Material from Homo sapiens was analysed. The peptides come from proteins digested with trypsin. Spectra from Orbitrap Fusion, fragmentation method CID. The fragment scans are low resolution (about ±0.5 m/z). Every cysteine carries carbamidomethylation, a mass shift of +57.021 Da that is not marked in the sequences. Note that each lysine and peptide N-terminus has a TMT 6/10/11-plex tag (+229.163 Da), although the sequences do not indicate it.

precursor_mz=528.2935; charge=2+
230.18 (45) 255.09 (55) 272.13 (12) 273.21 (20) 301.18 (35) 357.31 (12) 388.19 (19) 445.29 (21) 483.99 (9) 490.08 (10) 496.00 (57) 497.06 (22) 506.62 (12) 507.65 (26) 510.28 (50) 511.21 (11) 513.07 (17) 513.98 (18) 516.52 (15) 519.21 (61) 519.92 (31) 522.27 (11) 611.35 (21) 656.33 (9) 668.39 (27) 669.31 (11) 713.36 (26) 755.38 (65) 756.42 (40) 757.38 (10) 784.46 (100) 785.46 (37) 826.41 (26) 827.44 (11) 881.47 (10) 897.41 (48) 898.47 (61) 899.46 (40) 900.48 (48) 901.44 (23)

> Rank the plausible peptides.
ASGPGGGAPR
Match confidence: confident
Other possibilities: none

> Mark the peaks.
272.13 (y2), 611.35 (y7), 668.39 (y8), 755.38 (y9), 301.18 (b1), 388.19 (b2), 445.29 (b3), 656.33 (b6), 713.36 (b7), 784.46 (b8), 881.47 (b9), 273.21 (a1), 519.21 (p-H2O++), 669.31 (y8 isotope), 756.42 (y9 isotope), 785.46 (b8 isotope)

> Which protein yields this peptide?
Cancer/testis antigen 1 (CTAG1A, P78358), residues 53 to 62.

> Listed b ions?
b1, b2, b3, b6, b7, b8 and b9.

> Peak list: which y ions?
y2, y7, y8 and y9.